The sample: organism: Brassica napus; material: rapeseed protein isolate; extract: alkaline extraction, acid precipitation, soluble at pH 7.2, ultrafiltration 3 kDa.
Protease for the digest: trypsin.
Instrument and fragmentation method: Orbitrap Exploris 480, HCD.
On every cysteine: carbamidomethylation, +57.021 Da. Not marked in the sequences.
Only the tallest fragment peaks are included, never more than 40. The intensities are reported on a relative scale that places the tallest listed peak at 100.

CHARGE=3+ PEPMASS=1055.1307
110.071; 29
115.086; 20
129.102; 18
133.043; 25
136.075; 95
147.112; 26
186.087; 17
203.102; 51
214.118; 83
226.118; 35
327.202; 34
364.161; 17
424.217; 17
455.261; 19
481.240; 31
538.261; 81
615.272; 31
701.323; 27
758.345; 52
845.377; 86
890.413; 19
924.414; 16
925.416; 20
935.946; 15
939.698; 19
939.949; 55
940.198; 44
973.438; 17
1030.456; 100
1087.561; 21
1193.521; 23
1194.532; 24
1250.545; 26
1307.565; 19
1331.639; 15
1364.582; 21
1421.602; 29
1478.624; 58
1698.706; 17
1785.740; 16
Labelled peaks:
- y(1) +K, 147.112
- y(4) +GGY, 424.217
- y(5) +G, 481.240
- y(6) +G, 538.261
- y(7) +Y, 701.323
- y(8) +G, 758.345
- y(9) +S, 845.377
- y(10) +Q, 973.438
- y(11) +G, 1030.456
- y(12) +Y, 1193.521
- y(13) +G, 1250.545
- y(14) +G, 1307.565
- y(15) +G, 1364.582
- y(16) +G, 1421.602
- y(17) +G, 1478.624
- y(19) +GY, 1698.706
- y(20) +S, 1785.740
- b(2) +VN, 214.118
- b(3) +I, 327.202
- b(4) +Q, 455.261
- y(1)-18, 129.102
- int(GQ), 186.087
- Imm-Y, 136.075
- y(12) iso1, 1194.532
First choice: VNIQFEGAGGGYGQSGYGGGGGYGQSGYGGGGYK (prob. 0.99)
Formula: C138H191N39O48
Calculated mass: 3162.3704 Da
Matched intensity: 68%
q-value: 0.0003
Order not shown by the fragments: V1-N2, F5-Q14, G16-Y17, G31-Y33